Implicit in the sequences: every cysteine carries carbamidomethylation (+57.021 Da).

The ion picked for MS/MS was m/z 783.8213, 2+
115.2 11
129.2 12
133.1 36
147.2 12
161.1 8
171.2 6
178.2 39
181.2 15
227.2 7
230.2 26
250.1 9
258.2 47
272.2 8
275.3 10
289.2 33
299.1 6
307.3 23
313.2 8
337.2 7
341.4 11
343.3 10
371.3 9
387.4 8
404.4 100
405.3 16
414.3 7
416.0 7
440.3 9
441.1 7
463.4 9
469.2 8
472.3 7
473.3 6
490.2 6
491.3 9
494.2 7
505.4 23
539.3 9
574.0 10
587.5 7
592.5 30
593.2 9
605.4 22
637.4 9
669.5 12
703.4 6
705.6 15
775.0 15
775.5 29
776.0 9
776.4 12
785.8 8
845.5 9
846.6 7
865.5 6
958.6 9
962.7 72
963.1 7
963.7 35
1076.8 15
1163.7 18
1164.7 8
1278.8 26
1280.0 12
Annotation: 147.2 is y1 +K; 307.3 is y2 +C; 505.4 is y4 +TP; 592.5 is y5 +S; 705.6 is y6 +L; 865.5 is y7 +C; 962.7 is y8 +P; 1076.8 is y9 +N; 1163.7 is y10 +S; 1278.8 is y11 +D; 289.2 is b2 +CQ; 491.3 is b4 +DS; 605.4 is b5 +N; 272.2 is b2-17; 587.5 is b5-18; 845.5 is b7-17; 958.6 is b8-17; 133.1 is a1; 463.4 is a4; 387.4 is b3-17 or y3-17; 404.4 is y3 or b3; 775.0 is prec-18^2; 1164.7 is y10 isotope; 1280.0 is y11 isotope
Candidate sequences:
- CQDSNPCLSTPCK	0.99
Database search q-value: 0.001
Source protein: Neurogenic locus notch homolog protein 1 (Notch1, Q01705)
Taxon: Mus musculus
Residues whose order the peaks leave open: C1-Q2, T10-P11

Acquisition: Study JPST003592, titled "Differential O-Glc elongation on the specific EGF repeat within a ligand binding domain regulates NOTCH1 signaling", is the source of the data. Organisms in this study: Homo sapiens and Mus musculus. enzyme=trypsin. Instrument and fragmentation method: Orbitrap Fusion, HCD. Fragments were measured at unit resolution, so match them within 0.5 m/z.